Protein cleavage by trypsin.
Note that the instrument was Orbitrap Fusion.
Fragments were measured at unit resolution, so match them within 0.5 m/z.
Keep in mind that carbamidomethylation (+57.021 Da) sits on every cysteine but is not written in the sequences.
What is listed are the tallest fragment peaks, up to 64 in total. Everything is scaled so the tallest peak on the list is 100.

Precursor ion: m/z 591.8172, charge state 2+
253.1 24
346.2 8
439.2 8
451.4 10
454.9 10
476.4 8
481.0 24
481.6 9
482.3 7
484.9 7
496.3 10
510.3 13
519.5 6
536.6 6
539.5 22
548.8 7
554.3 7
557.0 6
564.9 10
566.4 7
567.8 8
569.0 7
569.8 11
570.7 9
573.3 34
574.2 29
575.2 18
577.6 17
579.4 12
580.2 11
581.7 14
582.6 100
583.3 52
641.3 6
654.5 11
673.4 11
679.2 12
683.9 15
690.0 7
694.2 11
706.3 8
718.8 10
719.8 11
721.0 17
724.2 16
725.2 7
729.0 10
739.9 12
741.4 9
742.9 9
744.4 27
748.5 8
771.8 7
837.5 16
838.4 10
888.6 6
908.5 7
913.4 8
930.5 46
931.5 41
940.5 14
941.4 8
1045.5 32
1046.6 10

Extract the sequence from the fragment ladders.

For the precursor at m/z 591.8172 in charge state 2+, the neutral mass is 1181.620 Da.

Starting from water plus a proton (19.018), the y series reads from the C-terminus:
y? 346.2: +327.2 = a stretch of undetermined residues
y? 673.4: +327.2 = a stretch of undetermined residues
y? 744.4: +71.0 = A
y? 930.5: +186.1 = W
y? 1045.5: +115.0 = D
Taking the last y ion from MH+ leaves 137.1 = H

b series, reading in from the N-terminus, initial value a proton (1.007):
b2 253.1: +252.1 = possibly D + H (order not shown)
b3 439.2: +186.1 = W
b? 724.2: +285.0 = possibly E + R, or V + W (order not shown)
b? 837.5: +113.3 = L/I
b? 908.5: +71.0 = A
Difference between MH+ less water and the last b ion: 256.1 = maybe K/Q + K/Q

b 724.2 plus y 673.4 differs from the neutral mass plus two protons by 214.0 = possibly D + V, or L/I + T (order not shown)

Together the steps give HDWA[gap 214.0]LA[gap 256.1], with each open stretch written as its mass. Any L could be I.

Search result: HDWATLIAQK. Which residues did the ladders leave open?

Gap 214.0 -> TL (214.132)
Gap 256.1 -> QK (256.154)
Peptide mass: 1181.619 Da (calculated).

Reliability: firm
Annotated peaks:
* 253.1 = b2
* 346.2 = y3
* 439.2 = b3
* 454.9 = b8^2
* 482.3 = a4
* 554.3 = y5-H2O
* 582.6 = parent-H2O^2
* 673.4 = y6
* 706.3 = b6-H2O
* 724.2 = b6
* 725.2 = b6 M+1
* 744.4 = y7
* 837.5 = b7
* 838.4 = b7 M+1
* 908.5 = b8
* 913.4 = y8-NH3
* 930.5 = y8
* 1045.5 = y9
* 1046.6 = y9 M+1